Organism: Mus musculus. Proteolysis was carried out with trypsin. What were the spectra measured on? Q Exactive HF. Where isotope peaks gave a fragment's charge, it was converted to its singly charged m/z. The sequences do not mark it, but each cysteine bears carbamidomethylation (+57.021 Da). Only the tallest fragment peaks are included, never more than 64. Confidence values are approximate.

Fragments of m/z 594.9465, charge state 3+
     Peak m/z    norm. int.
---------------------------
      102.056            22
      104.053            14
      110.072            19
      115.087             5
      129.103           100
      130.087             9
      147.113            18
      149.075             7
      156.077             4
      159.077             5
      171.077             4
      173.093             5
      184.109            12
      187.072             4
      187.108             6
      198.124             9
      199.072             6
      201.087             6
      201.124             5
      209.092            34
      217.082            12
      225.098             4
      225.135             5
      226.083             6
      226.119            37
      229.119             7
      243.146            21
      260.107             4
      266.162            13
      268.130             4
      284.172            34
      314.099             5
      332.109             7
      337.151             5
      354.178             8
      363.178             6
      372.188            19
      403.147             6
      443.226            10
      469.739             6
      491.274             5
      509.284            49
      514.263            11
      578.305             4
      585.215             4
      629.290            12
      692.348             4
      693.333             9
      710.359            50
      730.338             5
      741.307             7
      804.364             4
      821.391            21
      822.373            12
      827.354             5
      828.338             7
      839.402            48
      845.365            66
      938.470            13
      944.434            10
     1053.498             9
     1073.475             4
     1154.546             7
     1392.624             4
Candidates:
  NKEAADTDVENSPQHK, probability 0.99
Elemental formula: C72H115N23O30
Share of listed intensity explained: 85%
Cleavages seen: 12 of 15
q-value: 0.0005
Organism: Mus musculus
Stretches of unproven order: N1-K2, N11-S12, P13-Q14
Explained peaks: {"102.06": "imm. E", "110.07": "imm. H", "129.10": "y1-H2O", "130.09": "y1-NH3", "147.11": "y1", "159.08": "internal AD-CO", "173.09": "internal EA-CO", "187.07": "internal AD", "199.07": "internal DT-H2O", "201.09": "internal EA", "201.12": "internal VE-CO", "217.08": "internal DT", "225.14": "b2-H2O", "226.12": "b2-NH3", "229.12": "internal VE", "243.15": "b2", "266.16": "y2-H2O", "284.17": "y2", "314.10": "internal DTD-H2O", "332.11": "internal DTD", "354.18": "b3-H2O", "363.18": "internal PQH", "372.19": "b3", "403.15": "internal ADTD", "443.23": "b4", "469.74": "y8^2", "491.27": "y4-H2O", "509.28": "y4", "514.26": "b5", "578.31": "y5-H2O", "629.29": "b6", "692.35": "y6-H2O", "693.33": "y6-NH3", "710.36": "y6", "730.34": "b7", "821.39": "y7-H2O", "822.37": "y7-NH3", "827.35": "b8-H2O", "828.34": "b8-NH3", "839.40": "y7", "845.37": "b8", "938.47": "y8", "944.43": "b9", "1053.50": "y9", "1073.48": "b10", "1154.55": "y10"}